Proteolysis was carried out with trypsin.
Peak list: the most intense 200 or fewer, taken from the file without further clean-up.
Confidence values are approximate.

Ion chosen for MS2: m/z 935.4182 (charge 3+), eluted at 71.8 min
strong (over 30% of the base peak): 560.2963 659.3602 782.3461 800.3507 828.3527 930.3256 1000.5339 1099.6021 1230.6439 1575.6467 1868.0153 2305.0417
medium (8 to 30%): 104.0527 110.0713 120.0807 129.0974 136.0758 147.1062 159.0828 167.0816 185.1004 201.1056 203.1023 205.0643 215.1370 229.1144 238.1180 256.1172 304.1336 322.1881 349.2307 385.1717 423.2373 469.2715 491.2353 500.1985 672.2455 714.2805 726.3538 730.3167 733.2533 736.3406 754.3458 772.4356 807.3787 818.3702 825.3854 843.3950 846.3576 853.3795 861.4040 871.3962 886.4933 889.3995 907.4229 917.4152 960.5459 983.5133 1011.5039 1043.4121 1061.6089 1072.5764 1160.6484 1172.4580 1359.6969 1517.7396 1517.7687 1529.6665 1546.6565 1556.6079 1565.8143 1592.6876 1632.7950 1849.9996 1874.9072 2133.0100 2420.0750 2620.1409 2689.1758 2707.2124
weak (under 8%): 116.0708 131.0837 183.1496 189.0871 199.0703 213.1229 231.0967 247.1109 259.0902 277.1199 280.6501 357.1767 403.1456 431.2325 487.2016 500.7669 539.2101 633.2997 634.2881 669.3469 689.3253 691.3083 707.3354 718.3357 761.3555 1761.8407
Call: PSAEDGDEELEDGTEMVNNIVHTFR, 0.99
PTMs: none
Error: +3.0 ppm
Explained intensity: 49%
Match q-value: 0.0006
Cleavage: one end was not made by the enzyme
Ions assigned: 104.0527: Imm-M, 110.0713: Imm-H, 120.0807: Imm-F, 167.0816: b2-H2O, 203.1023: int(TE-CO), 231.0967: int(TE), 238.1180: b3-H2O, 259.0902: int(EE), 280.6501: y4^2+, 322.1881: y2, 357.1767: a4, 385.1717: b4, 403.1456: int(SAED), 423.2373: y3, 487.2016: int(DEEL), 500.1985: b5, 500.7669: y8^2+, 539.2101: b6-H2O, 560.2963: y4, 659.3602: y5, 672.2455: b7, 772.4356: y6, 886.4933: y7, 930.3256: b9, 983.5133: y8-NH3, 1000.5339: y8, 1043.4121: b10, 1099.6021: y9, 1172.4580: b11, 1230.6439: y10, 1359.6969: y11, 1517.7396: y13, 1556.6079: b15-H2O, 1632.7950: y14, 1761.8407: y15, 1874.9072: y16, 2133.0100: y18, 2305.0417: y20, 2420.0750: y21, 2620.1409: y23, 2689.1758: y24-H2O, 2707.2124: y24